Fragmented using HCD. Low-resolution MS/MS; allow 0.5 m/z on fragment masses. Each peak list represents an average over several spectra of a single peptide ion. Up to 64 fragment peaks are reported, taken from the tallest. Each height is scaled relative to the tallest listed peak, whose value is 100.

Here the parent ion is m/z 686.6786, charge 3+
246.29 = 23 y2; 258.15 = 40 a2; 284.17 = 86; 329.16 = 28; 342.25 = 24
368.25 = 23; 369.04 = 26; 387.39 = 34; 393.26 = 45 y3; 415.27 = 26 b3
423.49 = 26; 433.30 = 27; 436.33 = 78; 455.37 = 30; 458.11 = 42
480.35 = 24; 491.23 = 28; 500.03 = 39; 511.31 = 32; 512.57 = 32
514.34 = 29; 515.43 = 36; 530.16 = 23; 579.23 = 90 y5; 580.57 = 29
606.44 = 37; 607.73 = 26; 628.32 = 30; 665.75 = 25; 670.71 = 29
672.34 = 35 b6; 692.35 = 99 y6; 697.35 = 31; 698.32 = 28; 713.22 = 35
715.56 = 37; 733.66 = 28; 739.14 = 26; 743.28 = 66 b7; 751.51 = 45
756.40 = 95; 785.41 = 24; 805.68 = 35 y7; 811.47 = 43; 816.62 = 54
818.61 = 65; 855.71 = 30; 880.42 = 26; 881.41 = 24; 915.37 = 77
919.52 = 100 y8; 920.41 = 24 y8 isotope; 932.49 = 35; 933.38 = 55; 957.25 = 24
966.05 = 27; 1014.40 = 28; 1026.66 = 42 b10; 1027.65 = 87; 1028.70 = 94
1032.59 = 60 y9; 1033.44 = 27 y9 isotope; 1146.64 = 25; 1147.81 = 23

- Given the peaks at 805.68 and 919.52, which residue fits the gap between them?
  Difference 113.84, in line with asparagine (N) (residue mass 114.04).

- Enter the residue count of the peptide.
  It has 19 residues.

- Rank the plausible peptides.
  WVEAGEAPADINLLGEM[+15.9949]VK
Estimated confidence: confident
Runners-up: none found

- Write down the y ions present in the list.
  y2, y3, y5, y6, y7, y8 and y9.

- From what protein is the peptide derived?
  Uronate isomerase (uxaC, P0A8G3), residues 436 to 454.